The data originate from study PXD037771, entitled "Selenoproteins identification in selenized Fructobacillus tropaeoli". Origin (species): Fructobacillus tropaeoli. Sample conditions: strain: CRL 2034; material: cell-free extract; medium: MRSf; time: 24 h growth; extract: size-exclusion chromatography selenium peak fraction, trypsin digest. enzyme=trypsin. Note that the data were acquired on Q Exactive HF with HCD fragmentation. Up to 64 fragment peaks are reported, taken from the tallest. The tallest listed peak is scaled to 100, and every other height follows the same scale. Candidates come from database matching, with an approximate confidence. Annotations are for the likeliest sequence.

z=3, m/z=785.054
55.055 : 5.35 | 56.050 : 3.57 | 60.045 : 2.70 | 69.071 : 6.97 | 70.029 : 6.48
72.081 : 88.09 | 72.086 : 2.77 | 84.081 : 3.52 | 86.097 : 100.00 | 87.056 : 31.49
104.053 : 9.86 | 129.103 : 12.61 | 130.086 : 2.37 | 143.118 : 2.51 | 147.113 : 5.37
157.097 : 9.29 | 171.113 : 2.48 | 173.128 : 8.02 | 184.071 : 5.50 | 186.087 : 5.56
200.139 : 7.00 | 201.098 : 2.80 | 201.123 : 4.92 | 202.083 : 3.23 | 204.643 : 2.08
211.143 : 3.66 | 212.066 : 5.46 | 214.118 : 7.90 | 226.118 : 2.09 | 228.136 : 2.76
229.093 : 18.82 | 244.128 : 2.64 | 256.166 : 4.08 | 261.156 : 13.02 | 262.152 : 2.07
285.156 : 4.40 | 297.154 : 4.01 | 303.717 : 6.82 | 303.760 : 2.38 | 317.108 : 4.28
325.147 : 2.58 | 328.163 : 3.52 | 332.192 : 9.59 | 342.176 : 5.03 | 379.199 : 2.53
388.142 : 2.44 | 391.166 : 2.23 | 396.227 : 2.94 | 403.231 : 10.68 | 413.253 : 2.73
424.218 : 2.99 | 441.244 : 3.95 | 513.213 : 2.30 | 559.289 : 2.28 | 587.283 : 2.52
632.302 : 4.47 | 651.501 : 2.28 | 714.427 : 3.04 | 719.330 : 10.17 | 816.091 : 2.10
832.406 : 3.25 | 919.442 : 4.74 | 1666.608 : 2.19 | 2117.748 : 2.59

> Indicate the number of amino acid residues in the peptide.
23 residues long.

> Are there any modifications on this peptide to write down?
No modification to report.

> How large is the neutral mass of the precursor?
With 1.00728 as the proton mass, (m/z − 1.00728) × 3 = 2352.140 Da.

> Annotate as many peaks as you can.
147.11 y(1) +K; 261.16 y(2) +N; 332.19 y(3) +A; 403.23 y(4) +A; 632.30 y(6) +ND; 719.33 y(7) +S; 832.41 y(8) +L; 919.44 y(9) +S; 157.10 b(2) +VG; 256.17 b(3) +V; 441.24 b(5) +GQ; 130.09 y(1)-NH3; 244.13 y(2)-NH3; 424.22 b(5)-NH3; 587.28 b(6)-NH3; 129.10 a(2); 413.25 a(5); 143.12 int(AV-CO); 171.11 int(AV); 173.13 int(IS-CO); 184.07 int(SN-H2O); 186.09 int(GQ); 200.14 int(NI-CO); 201.10 int(NN-CO); 201.12 int(IS); 202.08 int(SN); 214.12 int(VN); 228.14 int(NI); 229.09 int(NN); 285.16 int(VGQ); 317.11 int(SND); 328.16 int(VNN); 342.18 int(NNI); 391.17 int(TSMA); 60.05 Imm-S; 72.08 Imm-V; 84.08 Imm-K-NH3; 86.10 Imm-L/I; 87.06 Imm-N; 104.05 Imm-M

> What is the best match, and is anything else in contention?
VGVGQYTSMAVNNISLSNDAANK
Estimated confidence: 0.99
Runners-up: none found

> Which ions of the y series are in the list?
y1, y2, y3, y4, y6, y7, y8 and y9.

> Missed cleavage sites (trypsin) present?
None were missed.

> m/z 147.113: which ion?
m/z: 147.113 | Ion: y(1) | Description: the last residue (K), charge 1+

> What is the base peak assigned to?
That's Imm-L/I at m/z 86.097, in other words the immonium ion of leucine or isoleucine.